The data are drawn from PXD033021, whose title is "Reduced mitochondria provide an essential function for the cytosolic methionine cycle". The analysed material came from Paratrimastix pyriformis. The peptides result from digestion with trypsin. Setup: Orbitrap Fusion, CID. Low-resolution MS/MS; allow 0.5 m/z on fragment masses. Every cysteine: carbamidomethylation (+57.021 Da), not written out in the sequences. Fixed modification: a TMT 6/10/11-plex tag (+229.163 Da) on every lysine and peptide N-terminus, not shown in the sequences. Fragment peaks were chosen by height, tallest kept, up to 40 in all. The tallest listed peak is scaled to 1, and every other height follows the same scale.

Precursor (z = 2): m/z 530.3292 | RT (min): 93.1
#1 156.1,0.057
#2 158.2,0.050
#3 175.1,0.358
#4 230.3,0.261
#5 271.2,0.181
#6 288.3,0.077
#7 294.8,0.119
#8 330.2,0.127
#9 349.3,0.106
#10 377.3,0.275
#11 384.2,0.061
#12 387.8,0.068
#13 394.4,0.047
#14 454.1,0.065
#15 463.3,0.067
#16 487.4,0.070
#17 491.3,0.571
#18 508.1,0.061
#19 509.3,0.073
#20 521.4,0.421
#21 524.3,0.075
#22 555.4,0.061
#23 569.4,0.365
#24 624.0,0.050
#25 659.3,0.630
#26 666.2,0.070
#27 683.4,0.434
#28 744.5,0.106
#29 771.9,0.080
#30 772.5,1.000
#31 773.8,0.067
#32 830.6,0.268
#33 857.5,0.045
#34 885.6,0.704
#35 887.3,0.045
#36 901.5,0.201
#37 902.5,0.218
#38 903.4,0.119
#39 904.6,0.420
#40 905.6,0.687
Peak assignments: 175.1: y1, 288.3: y2, 569.4: y5, 683.4: y6, 377.3: b1, 491.3: b2, 659.3: b4, 772.5: b5, 885.6: b6, 158.2: y1-NH3, 271.2: y2-NH3, 384.2: y3-NH3, 349.3: a1, 463.3: a2, 744.5: a5, 857.5: a6, 521.4: precursor-H2O^2
Candidate sequences:
- FNPAILR: probable
- FNPALLR: outside chance
These differ only by I and L, which have the same mass.
Intensity explained: 62%
Cleavages seen: 5 of 6
Residues whose order the peaks leave open: P3-A4